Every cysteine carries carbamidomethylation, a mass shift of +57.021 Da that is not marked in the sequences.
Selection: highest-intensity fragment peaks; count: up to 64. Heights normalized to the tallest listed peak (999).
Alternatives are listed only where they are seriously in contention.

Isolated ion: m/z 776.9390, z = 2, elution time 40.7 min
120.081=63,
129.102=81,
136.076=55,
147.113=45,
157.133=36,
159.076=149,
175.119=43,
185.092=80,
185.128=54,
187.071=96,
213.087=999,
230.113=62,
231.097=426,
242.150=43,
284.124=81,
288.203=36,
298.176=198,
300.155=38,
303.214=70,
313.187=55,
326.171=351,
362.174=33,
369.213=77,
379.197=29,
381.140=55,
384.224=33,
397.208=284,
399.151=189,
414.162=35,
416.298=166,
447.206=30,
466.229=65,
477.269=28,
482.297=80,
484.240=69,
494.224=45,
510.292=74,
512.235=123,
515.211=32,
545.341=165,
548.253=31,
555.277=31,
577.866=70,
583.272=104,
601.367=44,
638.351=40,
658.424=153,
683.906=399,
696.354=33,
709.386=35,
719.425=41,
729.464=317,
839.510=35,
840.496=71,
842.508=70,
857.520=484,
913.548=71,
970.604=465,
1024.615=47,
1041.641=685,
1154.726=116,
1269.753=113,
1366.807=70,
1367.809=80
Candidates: {"DAPDIALQAIELRK": "near certain"}
Chemical formula: C68H117N19O22; Precursor mass error: +0.9 ppm; Bond coverage: 13 of 13; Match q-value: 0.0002; Source protein: F420-non-reducing hydrogenase subunit A (mvhA, Q50783); Neutral mass: 1551.863 Da
Interpreted peaks:
120.081=63 <?>,
129.102=81 <y1-H2O>,
136.076=55 <?>,
147.113=45 <y1>,
157.133=36 <int IA-CO>,
159.076=149 <a2>,
175.119=43 <?>,
185.092=80 <int PD-CO>,
185.128=54 <int IA>,
187.071=96 <b2>,
213.087=999 <int PD>,
230.113=62 <?>,
231.097=426 <?>,
242.150=43 <int LQ>,
284.124=81 <b3>,
288.203=36 <?>,
298.176=198 <?>,
300.155=38 <int DIA>,
303.214=70 <y2>,
313.187=55 <int ALQ>,
326.171=351 <int PDI>,
362.174=33 <?>,
369.213=77 <?>,
379.197=29 <?>,
381.140=55 <b4-H2O>,
384.224=33 <int ALQA>,
397.208=284 <int APDI>,
399.151=189 <b4>,
414.162=35 <?>,
416.298=166 <y3>,
447.206=30 <?>,
466.229=65 <?>,
477.269=28 <?>,
482.297=80 <?>,
484.240=69 <a5>,
494.224=45 <b5-H2O>,
510.292=74 <int PDIAL>,
512.235=123 <b5>,
515.211=32 <?>,
545.341=165 <y4>,
548.253=31 <?>,
555.277=31 <a6>,
577.866=70 <y10++>,
583.272=104 <b6>,
601.367=44 <?>,
638.351=40 <int PDIALQ>,
658.424=153 <y5>,
683.906=399 <y12++>,
696.354=33 <b7>,
709.386=35 <?>,
719.425=41 <y13++>,
729.464=317 <y6>,
839.510=35 <y7-H2O>,
840.496=71 <y7-NH3>,
842.508=70 <?>,
857.520=484 <y7>,
913.548=71 <?>,
970.604=465 <y8>,
1024.615=47 <y9-NH3>,
1041.641=685 <y9>,
1154.726=116 <y10>,
1269.753=113 <y11>,
1366.807=70 <y12>,
1367.809=80 <y12 13C>

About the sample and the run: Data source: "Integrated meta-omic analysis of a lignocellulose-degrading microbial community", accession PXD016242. Sample conditions: organism: SEM1b microbial consortium (Ruminiclostridium thermocellum, Coprothermobacter proteolyticus, Methanothermobacter thermautotrophicus and others); material: cells from culture; medium: spruce cellulose medium; time: 23 h. The peptides result from digestion with trypsin. How were the spectra acquired? On Q Exactive, using HCD.